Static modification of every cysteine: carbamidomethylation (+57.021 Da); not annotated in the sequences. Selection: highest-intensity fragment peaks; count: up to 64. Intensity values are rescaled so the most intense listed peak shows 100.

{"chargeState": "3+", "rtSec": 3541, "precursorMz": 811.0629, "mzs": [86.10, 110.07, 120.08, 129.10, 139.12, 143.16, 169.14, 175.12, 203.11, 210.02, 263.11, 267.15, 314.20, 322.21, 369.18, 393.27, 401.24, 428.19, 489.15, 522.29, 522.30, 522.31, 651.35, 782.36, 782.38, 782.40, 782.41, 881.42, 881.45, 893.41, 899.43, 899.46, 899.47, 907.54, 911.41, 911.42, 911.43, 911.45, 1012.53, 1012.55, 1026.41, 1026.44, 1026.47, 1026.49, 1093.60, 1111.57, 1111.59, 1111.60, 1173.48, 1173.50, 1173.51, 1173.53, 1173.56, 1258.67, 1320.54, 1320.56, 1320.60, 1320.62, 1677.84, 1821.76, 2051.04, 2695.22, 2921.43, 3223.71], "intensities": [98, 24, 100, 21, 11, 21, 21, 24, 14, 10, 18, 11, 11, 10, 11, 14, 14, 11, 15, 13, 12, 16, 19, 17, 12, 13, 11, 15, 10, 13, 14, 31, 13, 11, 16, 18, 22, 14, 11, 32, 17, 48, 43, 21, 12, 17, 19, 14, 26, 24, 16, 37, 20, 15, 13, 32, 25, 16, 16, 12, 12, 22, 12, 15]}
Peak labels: 175.12: y1+; 522.30: y4+; 651.35: y5+; 782.38: y6+; 911.43: y7+; 1026.47: y8+; 1173.53: y9+; 1320.60: y10+; 899.46: b9+; 1012.53: b10+; 1111.60: b11+; 1258.67: b12+; 893.41: y7-H2O+; 782.36: b8-H2O+; 881.45: b9-H2O+; 1093.60: b11-H2O+; 86.10: immonium L/I; 120.08: immonium F
Best hit: EKASEGTPVIVFFDEMESLFR (0.99)
Calculated mass: 2430.1777 Da; Bonds covered: 10 of 20; Taxon: Streptomyces globisporus; Observed mass: 2430.167 Da

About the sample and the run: The biological source of the sample is Streptomyces globisporus. Peptides were generated by digestion with trypsin. Instrument = TripleTOF 5600.